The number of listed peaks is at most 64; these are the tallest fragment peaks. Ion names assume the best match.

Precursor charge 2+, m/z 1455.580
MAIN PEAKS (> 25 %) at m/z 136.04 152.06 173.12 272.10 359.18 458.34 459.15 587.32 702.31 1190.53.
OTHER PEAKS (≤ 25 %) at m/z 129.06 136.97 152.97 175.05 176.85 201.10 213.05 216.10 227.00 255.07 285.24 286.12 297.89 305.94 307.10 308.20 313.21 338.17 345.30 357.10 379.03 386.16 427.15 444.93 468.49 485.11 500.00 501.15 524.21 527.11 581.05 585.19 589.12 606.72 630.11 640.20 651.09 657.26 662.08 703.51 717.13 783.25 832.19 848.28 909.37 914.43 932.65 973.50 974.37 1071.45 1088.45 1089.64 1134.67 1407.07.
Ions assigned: none made
Peptide call: no peptide assigned
Measured neutral mass: 2909.145 Da

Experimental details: The sample material stems from Mus musculus. Tandem mass spectra were obtained on Orbitrap Fusion Lumos. Fragment masses are of low resolution, good to about 0.5 m/z.